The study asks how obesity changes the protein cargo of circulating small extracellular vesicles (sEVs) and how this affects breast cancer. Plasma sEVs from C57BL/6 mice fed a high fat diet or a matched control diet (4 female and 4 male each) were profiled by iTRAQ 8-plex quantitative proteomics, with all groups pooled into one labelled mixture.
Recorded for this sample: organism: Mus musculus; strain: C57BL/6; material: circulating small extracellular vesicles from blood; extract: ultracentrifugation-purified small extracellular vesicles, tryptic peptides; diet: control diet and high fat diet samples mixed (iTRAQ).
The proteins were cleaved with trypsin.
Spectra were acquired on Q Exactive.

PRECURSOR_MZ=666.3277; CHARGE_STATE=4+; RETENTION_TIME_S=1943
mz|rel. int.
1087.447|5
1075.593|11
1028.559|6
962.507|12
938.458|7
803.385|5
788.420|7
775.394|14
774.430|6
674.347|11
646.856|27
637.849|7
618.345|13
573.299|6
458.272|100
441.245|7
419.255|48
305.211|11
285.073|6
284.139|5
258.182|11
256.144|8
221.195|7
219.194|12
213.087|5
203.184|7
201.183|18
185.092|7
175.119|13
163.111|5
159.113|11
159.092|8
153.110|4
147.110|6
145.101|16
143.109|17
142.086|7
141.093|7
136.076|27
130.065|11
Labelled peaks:
- 175.119: y(1) +R
- 458.272: y(4) +PSV
- 573.299: y(5) +D
- 674.347: y(6) +T
- 775.394: y(7) +T
- 938.458: y(8) +Y
- 1087.447: y(9) +C[+45.9877]
- 419.255: b(1) +[+304.2054]-N
- 803.385: b(5)
- 618.345: b(6) 2+ +K[+304.2054]
- 646.856: b(7) 2+ +G
- 788.420: b(9) 2+ +PW
- 441.245: y(4)-NH3
- 637.849: b(7)-H2O 2+
- 185.092: int PS
- 213.087: int PD
- 256.144: int PW-CO
- 284.139: int PW
- 136.076: imm Y
- 159.092: imm W
- 305.211: whole tag
Proposed peptide: [+304.2054]-NPDGDK[+304.2054]GPWC[+45.9877]YTTDPSVR, 0.90
Precursor neutral mass: 2661.282 Da